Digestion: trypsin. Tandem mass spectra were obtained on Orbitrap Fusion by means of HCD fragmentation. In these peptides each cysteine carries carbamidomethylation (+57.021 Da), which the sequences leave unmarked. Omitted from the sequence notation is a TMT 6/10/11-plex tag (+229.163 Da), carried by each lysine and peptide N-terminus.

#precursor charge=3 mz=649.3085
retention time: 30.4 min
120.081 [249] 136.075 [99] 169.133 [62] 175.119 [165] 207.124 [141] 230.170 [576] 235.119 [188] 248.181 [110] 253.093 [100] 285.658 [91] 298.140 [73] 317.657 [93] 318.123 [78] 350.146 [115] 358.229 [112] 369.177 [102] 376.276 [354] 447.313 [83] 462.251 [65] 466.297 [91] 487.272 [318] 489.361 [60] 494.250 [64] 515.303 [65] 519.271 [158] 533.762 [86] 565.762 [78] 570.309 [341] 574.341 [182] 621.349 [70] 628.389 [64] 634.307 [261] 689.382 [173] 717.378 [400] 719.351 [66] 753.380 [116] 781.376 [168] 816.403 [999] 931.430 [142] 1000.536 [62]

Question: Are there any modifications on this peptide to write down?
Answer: Yes; oxidation on M3.

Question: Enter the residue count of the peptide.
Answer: Residues: 14.

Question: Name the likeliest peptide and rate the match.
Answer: QEM(+15.99)FPHDPAEALCR
Estimated confidence: high, 99%

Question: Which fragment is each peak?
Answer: 120.08 (imm. F); 175.12 (y1+); 207.12 (int PH-CO); 230.17 (cleaved tag); 235.12 (int PH); 253.09 (int HD); 298.14 (int PAE); 318.12 (y2-NH3+); 350.15 (int PHD); 358.23 (b1+); 369.18 (int PAEA); 487.27 (b2+); 519.27 (y4+); 565.76 (b7++); 570.31 (b3-CH4SO+); 634.31 (b3+); 717.38 (b4-CH4SO+); 719.35 (y6+); 753.38 (a4+); 781.38 (b4+); 816.40 (y7+); 931.43 (y8+)

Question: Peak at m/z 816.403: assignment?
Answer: mz=816.403; ion=y7+; description=the last 7 residues (PAEALCR), charge 1+